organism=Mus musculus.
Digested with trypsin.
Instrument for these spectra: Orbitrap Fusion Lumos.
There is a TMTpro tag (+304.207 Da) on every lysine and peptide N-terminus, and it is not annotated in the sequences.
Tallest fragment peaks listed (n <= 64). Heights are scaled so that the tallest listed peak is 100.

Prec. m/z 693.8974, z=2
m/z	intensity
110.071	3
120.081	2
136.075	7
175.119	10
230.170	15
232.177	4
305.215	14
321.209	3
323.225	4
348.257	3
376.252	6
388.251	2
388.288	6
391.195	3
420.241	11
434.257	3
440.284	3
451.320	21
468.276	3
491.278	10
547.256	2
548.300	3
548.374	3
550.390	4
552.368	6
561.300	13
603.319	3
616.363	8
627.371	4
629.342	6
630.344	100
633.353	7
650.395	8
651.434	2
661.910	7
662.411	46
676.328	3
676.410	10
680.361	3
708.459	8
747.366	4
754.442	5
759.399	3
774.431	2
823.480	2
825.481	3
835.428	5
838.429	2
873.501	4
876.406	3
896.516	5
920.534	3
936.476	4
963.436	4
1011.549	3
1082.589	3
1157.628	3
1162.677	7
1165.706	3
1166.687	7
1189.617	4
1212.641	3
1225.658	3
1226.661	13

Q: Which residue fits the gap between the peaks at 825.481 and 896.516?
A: The two peaks differ by 71.035; this matches alanine (A), residue mass 71.037.

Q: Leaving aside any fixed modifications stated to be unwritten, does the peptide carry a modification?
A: Yes. Modification entry: oxidation on W5.

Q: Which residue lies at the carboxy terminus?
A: Lysine (K)

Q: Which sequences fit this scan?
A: ADAAW[Oxidation]TK
P(correct): 0.90

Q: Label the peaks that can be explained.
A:
- cleaved tag, 305.215
- a1, 348.257
- b1, 376.252
- y1, 451.320
- b2, 491.278
- y2, 552.368
- b4, 633.353
- y3, 754.442
- y4, 825.481
- b5, 835.428
- y5, 896.516
- b6, 936.476
- y6, 1011.549

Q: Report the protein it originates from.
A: Leucine-rich PPR motif-containing protein, mitochondrial (Lrpprc, Q6PB66), residues 973 to 979.

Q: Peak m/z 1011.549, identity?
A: The signal at m/z 1011.549 is annotated y6: the last 6 residues (DAAWTK), charge 1+.

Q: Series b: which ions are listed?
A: b1, b2, b4, b5 and b6.